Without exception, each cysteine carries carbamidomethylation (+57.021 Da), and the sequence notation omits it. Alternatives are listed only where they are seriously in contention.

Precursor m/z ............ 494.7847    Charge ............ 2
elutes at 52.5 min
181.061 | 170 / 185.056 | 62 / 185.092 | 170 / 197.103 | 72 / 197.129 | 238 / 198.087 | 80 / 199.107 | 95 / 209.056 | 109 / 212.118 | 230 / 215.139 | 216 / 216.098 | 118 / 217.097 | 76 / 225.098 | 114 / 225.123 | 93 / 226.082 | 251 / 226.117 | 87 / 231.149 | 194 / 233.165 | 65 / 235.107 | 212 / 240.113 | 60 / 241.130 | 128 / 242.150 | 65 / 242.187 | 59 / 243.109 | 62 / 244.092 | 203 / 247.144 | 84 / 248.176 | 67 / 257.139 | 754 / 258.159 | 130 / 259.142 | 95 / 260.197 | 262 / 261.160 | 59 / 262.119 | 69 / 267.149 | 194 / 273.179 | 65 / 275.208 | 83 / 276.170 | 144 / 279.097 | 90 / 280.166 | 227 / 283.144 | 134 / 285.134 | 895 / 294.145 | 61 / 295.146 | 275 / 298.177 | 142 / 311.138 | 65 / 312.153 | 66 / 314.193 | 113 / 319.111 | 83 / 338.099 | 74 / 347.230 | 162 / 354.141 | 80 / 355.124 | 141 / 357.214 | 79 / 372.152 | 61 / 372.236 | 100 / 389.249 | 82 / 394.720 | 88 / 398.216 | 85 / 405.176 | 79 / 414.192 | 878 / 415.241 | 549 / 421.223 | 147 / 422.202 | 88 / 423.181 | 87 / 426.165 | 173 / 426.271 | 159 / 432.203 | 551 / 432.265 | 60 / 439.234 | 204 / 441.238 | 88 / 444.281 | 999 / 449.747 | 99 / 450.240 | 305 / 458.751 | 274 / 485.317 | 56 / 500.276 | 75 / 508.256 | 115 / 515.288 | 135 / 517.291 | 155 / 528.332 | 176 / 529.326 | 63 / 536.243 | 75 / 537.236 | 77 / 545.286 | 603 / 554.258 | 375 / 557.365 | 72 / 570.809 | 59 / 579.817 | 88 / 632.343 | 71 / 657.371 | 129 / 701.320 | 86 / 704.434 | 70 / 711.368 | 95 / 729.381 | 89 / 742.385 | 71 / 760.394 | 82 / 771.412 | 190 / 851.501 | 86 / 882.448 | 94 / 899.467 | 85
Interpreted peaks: y2 260.197; y3 347.230; y4 444.281; y5 557.365; y6 704.434; y7 851.501; b2 285.134; b3 432.203; b4 545.286; y2-H2O 242.187; y4-H2O 426.271; b3-H2O 414.192; a2 257.139; a4 517.291; IPS-H2O internal 280.166; IPS internal 298.177
Likeliest peptide: HFFIPSLK
Est. probability: 99%
Modified residues: none | Calculated mass: 987.5542 Da | Precursor mass error: +0.7 ppm | Backbone bonds with an ion: 6 of 7 | Protein match: V-type proton ATPase subunit C (LMXM_18_0560, E9ARJ3) | Protein positions: 41-48 | Organism: Leishmania mexicana | Stretches of unproven order: L7-K8

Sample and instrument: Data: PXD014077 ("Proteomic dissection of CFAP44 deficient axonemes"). Sample organism: Leishmania mexicana MHOM/GT/2001/U1103. Proteins were proteolysed with trypsin. Instrument = Q Exactive; fragmentation = HCD.